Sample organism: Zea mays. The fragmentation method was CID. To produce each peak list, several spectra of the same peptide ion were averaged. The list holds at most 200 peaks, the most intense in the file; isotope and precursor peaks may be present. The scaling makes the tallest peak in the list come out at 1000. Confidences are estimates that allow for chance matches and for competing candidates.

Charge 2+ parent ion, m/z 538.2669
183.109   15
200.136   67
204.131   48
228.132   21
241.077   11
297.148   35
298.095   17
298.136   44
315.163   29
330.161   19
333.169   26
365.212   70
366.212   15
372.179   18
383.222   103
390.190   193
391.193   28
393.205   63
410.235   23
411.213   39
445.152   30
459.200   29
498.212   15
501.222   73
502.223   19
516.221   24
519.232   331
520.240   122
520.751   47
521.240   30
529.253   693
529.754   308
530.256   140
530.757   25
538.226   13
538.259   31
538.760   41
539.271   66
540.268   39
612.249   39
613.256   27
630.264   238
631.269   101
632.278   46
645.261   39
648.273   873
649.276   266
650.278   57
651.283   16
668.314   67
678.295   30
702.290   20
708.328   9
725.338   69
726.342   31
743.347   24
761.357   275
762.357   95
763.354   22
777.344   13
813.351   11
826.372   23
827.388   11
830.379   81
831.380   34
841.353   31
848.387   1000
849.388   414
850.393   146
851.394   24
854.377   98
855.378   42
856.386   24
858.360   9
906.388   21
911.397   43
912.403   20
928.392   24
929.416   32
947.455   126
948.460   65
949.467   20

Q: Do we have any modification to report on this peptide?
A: No, none to report.

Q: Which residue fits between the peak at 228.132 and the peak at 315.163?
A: The peaks are 87.031 apart, matching serine (S) with residue mass 87.032.

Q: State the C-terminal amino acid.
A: K = lysine.

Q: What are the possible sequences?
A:
- QVSIEEGEGK (confidence 99%)

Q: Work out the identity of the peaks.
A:
mz,ion
200.136,a2
204.131,y2
228.132,b2
297.148,b3-H2O
298.136,b3-NH3
315.163,b3
330.161,internal SIE
333.169,y3
372.179,y4-H2O
390.190,y4
391.193,y4 13C
410.235,b4-H2O
411.213,b4-NH3
445.152,internal EEGE
459.200,internal SIEE
501.222,y5-H2O
502.223,y5-H2O 13C
519.232,y5
520.240,y5 13C
521.240,y5 13C2
529.253,precursor-H2O^2
529.754,precursor-H2O^2 13C
530.256,precursor-H2O^2 13C2
530.757,precursor-H2O^2 13C3
538.259,precursor^2
538.760,precursor^2 13C
540.268,b5-NH3
630.264,y6-H2O
631.269,y6-H2O 13C
632.278,y6-H2O 13C2
648.273,y6
649.276,y6 13C
650.278,y6 13C2
651.283,y6 13C3
668.314,b6-H2O
725.338,b7-H2O
726.342,b7-H2O 13C
743.347,b7
761.357,y7
762.357,y7 13C
763.354,y7 13C2
830.379,y8-H2O
831.380,y8-H2O 13C
848.387,y8
849.388,y8 13C
850.393,y8 13C2
851.394,y8 13C3
854.377,b8-H2O
855.378,b8-H2O 13C
856.386,b8-H2O 13C2
911.397,b9-H2O
912.403,b9-H2O 13C
929.416,b9
947.455,y9
948.460,y9 13C
949.467,y9 13C2

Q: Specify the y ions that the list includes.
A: y2, y3, y4, y5, y6, y7, y8 and y9.

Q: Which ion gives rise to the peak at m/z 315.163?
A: For m/z 315.163, the assignment is b3: the first 3 residues (QVS), charge 1+.